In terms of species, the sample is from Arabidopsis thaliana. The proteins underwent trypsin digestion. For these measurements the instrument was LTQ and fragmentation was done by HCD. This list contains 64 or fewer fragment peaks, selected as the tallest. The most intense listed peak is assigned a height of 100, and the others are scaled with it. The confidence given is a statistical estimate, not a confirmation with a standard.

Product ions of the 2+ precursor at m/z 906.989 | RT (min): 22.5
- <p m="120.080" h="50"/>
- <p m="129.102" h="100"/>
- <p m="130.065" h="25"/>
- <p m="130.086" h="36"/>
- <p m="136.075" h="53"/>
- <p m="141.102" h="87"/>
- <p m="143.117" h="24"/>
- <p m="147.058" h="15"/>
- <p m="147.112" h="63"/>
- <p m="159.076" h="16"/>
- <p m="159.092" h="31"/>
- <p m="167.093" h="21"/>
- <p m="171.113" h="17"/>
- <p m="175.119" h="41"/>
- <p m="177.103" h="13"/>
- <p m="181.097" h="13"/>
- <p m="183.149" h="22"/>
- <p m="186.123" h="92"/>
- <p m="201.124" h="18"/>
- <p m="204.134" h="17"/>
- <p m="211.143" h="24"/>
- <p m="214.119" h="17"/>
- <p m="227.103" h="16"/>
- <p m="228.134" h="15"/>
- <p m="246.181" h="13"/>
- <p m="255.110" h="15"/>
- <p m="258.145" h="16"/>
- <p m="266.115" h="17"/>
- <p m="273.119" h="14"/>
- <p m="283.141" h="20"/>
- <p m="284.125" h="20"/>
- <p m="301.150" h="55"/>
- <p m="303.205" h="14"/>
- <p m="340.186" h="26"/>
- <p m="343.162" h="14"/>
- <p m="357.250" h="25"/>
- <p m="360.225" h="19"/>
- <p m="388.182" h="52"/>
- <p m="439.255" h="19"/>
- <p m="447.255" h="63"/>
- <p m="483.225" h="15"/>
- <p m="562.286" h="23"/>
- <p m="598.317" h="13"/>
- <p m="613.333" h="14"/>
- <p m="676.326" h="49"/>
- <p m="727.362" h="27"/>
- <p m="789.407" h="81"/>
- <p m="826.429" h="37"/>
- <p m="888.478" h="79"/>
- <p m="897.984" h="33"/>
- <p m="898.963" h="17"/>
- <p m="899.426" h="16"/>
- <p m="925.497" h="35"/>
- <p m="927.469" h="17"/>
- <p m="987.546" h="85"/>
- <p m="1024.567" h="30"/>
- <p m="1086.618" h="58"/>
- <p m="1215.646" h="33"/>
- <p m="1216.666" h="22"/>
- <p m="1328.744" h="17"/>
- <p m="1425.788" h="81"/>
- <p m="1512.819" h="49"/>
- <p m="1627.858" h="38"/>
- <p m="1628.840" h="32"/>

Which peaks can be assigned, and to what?
147.112,y(1) +K
246.181,y(2) +V
303.205,y(3) +G
360.225,y(4) +G
447.255,y(5) +S
562.286,y(6) +D
676.326,y(7) +N
789.407,y(8) +L
888.478,y(9) +V
987.546,y(10) +V
1086.618,y(11) +V
1215.646,y(12) +E
1328.744,y(13) +L
1425.788,y(14) +P
1512.819,y(15) +S
1627.858,y(16) +D
186.123,b(1) +[Carbamidomethyl]-K
301.150,b(2) +D
388.182,b(3) +S
598.317,b(5) +PL
727.362,b(6) +E
826.429,b(7) +V
925.497,b(8) +V
1024.567,b(9) +V
129.102,y(1)-H2O
130.086,y(1)-NH3
283.141,b(2)-H2O
284.125,b(2)-NH3
897.984,p-H2O^2
183.149,internal PL-CO
211.143,internal PL
214.119,internal GGV
228.134,internal LN
340.186,internal PLE
343.162,internal LND
439.255,internal PLEV

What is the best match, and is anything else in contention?
[Carbamidomethyl]-KDSPLEVVVLNDSGGVK
Certainty: fairly confident

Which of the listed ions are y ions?
y1, y2, y3, y4, y5, y6, y7, y8, y9, y10, y11, y12, y13, y14, y15 and y16.